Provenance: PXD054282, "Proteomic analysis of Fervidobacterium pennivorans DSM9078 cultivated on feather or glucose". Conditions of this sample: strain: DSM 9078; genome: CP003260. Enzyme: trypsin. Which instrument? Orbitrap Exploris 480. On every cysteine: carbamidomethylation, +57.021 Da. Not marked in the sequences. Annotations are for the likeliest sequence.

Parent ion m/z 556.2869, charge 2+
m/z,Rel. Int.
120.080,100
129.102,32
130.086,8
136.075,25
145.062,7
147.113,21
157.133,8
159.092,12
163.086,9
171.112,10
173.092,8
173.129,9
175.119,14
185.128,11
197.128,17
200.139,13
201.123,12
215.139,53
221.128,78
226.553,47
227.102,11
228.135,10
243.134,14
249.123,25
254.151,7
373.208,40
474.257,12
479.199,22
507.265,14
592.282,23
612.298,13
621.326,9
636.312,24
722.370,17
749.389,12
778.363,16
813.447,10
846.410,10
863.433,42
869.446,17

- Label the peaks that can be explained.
  147.113 [y1 +K] | 373.208 [y3 +PE] | 474.257 [y4 +T] | 621.326 [y5 +F] | 722.370 [y6 +T] | 869.446 [y7 +F] | 243.134 [b2 +EI] | 129.102 [y1-H2O] | 130.086 [y1-NH3] | 215.139 [a2] | 120.080 [immonium F]

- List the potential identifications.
  * EIFTFTPEK (confident, 99%)

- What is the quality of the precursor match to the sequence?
  The computed m/z is 556.2871; the error is therefore -0.4 ppm.

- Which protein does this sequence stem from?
  Transcriptional regulator (Ferpe_0635, H9UB71), residues 198 to 206.

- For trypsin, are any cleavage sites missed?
  No site was missed.